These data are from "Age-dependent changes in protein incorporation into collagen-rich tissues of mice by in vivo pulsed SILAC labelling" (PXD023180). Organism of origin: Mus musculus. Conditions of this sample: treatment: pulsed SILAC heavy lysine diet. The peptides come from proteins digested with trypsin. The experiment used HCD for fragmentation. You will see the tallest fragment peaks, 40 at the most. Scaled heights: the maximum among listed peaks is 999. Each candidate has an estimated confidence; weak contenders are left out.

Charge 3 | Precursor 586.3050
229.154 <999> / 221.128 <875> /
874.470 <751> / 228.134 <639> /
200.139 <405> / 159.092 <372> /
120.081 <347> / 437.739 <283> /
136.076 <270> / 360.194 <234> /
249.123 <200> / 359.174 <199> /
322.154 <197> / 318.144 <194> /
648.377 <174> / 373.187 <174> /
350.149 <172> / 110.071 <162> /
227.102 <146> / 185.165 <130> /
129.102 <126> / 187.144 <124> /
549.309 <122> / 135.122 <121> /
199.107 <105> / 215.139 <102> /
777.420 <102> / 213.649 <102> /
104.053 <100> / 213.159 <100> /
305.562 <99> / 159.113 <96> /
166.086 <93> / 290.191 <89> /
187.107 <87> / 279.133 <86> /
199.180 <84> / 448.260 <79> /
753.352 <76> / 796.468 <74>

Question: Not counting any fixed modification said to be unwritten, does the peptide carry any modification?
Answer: The answer is yes: a heavy SILAC label on K15.

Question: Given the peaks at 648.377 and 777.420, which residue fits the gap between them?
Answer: Taking the difference yields 129.043, in agreement with glutamate (E), residue mass 129.043.

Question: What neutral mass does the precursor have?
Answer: The value is 1755.893 Da, the product of (m/z − 1.00728) and 3.

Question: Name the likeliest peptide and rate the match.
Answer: TFSVWYVPEVTGTHK[+6.0201]
Certainty: almost certain

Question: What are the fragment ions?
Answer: 110.071 (Imm-H), 120.081 (Imm-F), 135.122 (y1-18), 136.076 (Imm-Y), 159.092 (Imm-W), 159.113 (internal-SV-28), 187.107 (internal-SV), 199.107 (internal-PE-28), 221.128 (a2), 227.102 (internal-PE), 249.123 (b2), 290.191 (y2), 318.144 (b3-18), 322.154 (internal-WY-28), 350.149 (internal-WY), 360.194 (internal-YVP), 373.187 (internal-SVW), 437.739 (y8^2+), 448.260 (y4), 549.309 (y5), 648.377 (y6), 777.420 (y7), 874.470 (y8)